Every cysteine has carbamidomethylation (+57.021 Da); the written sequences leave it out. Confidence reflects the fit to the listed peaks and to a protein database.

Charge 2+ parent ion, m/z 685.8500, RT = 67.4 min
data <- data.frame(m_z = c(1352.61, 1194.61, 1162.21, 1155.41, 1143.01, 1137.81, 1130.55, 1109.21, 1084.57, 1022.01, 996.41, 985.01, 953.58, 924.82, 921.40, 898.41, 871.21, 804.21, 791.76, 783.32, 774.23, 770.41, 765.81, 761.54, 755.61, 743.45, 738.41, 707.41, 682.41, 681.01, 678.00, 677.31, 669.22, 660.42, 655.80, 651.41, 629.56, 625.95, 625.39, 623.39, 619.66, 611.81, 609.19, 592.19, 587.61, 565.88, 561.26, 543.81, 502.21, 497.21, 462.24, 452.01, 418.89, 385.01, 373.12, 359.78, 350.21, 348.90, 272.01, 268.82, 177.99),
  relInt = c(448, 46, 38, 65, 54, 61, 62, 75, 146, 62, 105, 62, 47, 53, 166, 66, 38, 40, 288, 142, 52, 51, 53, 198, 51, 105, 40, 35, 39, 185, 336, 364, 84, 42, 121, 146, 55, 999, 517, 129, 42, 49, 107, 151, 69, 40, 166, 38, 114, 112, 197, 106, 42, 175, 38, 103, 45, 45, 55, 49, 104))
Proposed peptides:
* GGTAYCTVVISDK (confident, 99%)
Mods: only the fixed ones; Elemental formula: C58H95N15O21S; Theoretical neutral mass: 1369.6548 Da; Precursor error: +22.4 ppm; Bonds covered: 7 of 12; Organism: Desulfonema magnum; Observed mass: 1369.685 Da; Order taken from the database: G1-T3, I10-K13
Interpreted peaks:
462.24: y4
561.26: y5
592.19: b6-H2O
660.42: y6
743.45: y7-H2O
761.54: y7
921.40: y8
1084.57: y9
1155.41: y10

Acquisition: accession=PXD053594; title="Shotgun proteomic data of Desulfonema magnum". The analysed material came from Desulfonema magnum str. Montpellier. Sample details: material: cells; medium: phenylacetate; extract: whole-cell lysate, in-solution tryptic digest (shotgun). Protein digestion was performed with trypsin. The mass spectrometer was Bruker Daltonics amaZon series. Fragment tolerance: 0.5 m/z.